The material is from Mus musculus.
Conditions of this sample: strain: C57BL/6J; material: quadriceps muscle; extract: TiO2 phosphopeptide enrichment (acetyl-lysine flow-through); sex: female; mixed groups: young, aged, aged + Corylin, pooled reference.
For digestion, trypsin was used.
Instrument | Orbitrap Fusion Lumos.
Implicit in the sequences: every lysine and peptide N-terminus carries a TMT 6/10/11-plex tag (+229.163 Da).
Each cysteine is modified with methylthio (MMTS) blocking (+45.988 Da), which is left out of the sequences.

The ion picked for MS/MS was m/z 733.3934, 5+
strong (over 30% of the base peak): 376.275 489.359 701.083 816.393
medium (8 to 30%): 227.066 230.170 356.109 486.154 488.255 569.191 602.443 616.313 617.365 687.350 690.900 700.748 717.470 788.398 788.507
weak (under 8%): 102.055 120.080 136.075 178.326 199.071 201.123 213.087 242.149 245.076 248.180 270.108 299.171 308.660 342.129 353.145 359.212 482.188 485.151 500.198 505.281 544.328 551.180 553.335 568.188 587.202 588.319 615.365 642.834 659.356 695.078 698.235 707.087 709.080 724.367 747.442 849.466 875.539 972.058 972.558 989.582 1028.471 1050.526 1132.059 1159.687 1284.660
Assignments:
- 376.28: y1
- 489.36: y2
- 602.44: y3
- 717.47: y4
- 788.51: y5
- 875.54: y6
- 989.58: y7
- 1159.69: y9
- 359.21: b1
- 488.26: b2
- 616.31: b3
- 687.35: b4
- 816.39: b5
- 1028.47: b7
- 1050.53: b16^2
- 1132.06: b17^2
- 972.56: y7-17
- 588.32: a3
- 659.36: a4
- 788.40: a5
- 213.09: internal PD
- 242.15: internal LQ
- 270.11: internal PDG
- 299.17: internal LQG
- 342.13: internal EPD
- 500.20: internal PDGTE
- 544.33: internal ADK
- 615.37: internal ADKA
- 102.06: imm. E
- 136.08: imm. Y
- 230.17: whole tag
Possible identities:
- EEQAEPDGTEVADKAAYLQGLNSADLLK	firm, 99%
Modifications: only the fixed ones
Calculated mass: 3661.9295 Da
Error: +0.3 ppm
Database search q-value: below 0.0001
Source protein: Myosin-2 (Myh2, G3UW82)
Residues: 373-400
Taxon: Mus musculus
Stretches of unproven order: P6-D7, G8-A16, L18-Q19, G20-L21